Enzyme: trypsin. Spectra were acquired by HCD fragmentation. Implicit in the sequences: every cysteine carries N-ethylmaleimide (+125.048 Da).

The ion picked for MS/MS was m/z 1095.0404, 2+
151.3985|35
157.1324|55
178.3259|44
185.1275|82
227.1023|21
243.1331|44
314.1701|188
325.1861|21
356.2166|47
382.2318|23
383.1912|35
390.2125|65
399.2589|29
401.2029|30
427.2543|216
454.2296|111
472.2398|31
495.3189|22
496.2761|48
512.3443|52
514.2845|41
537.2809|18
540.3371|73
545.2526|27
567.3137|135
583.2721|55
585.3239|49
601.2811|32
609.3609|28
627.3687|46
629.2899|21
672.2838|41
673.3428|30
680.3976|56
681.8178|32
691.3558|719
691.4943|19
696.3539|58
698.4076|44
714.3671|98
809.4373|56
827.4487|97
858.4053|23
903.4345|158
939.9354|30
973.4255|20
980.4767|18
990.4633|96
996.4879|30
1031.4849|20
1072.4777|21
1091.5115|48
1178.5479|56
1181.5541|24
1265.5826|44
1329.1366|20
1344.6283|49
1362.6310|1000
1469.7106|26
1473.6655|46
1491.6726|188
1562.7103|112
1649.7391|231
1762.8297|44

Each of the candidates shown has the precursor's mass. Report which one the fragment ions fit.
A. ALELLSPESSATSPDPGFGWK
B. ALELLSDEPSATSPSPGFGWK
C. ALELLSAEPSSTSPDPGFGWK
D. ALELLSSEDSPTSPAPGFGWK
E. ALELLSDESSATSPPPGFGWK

C: ALELLSAEPSSTSPDPGFGWK. Matched b and y ions stand at 14 for A, 11 for B, 21 for C, 11 for D and 11 for E.

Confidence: confident, 99%
Assignments:
1362.6310: y13
691.3558: y6
1649.7391: y16
427.2543: b4
1491.6726: y14
314.1701: b3
903.4345: y8
1562.7103: y15
827.4487: b8
990.4633: y9
185.1275: b2
540.3371: b5
390.2125: y3
1178.5479: y11
809.4373: b8-18
680.3976: b7-18
157.1324: a2
512.3443: a5
1344.6283: y13-18
1091.5115: y10
356.2166: internal LEL
627.3687: b6
1473.6655: y14-18
1265.5826: y12
698.4076: b7
1762.8297: y17
243.1331: internal LE
681.8178: y13^2+
401.2029: internal LSAE
399.2589: a4
609.3609: b6-18
545.2526: internal PGFGW
227.1023: internal EP
537.2809: y4